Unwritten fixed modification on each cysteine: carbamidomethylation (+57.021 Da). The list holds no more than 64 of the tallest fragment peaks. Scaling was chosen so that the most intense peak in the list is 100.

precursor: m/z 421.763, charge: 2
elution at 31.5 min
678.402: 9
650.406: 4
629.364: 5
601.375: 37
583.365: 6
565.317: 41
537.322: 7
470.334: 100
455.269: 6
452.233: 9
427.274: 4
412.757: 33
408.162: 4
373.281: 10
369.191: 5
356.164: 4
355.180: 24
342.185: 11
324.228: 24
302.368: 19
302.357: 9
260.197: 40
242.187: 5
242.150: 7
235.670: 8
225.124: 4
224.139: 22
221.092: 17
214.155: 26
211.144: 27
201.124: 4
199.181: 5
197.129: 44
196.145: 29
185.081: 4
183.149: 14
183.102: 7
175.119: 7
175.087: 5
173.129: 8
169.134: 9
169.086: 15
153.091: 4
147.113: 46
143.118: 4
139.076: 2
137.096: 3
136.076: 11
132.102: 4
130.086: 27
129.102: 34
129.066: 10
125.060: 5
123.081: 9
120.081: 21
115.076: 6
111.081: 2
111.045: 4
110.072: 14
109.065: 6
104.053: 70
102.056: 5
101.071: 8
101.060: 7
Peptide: QIMPLLK (99%)
Molecular formula: C39H71N9O9S
Calculated mass: 841.5095 Da
Share of listed intensity explained: 66%
Bonds covered: 5 of 6
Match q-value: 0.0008
Order taken from the database: Q1-I2
Annotated peaks: {"101.071": "a1", "104.053": "immonium M", "129.102": "y1-H2O", "130.086": "y1-NH3", "147.113": "y1", "183.149": "internal PL-CO", "211.144": "internal PL", "214.155": "a2", "224.139": "b2-H2O", "225.124": "b2-NH3", "235.670": "y4(2+)", "242.150": "b2", "242.187": "y2-H2O", "260.197": "y2", "324.228": "internal PLL", "342.185": "internal IMP", "355.180": "b3-H2O", "356.164": "b3-NH3", "373.281": "y3", "412.757": "precursor-H2O(2+)", "452.233": "b4-H2O", "455.269": "internal IMPL", "470.334": "y4", "565.317": "b5-H2O", "601.375": "y5", "678.402": "b6-H2O"}

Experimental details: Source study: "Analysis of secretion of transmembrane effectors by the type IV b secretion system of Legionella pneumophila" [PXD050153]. The biological source of the sample is Legionella pneumophila. Digested with trypsin. Spectra were acquired by HCD fragmentation; the instrument was Q Exactive.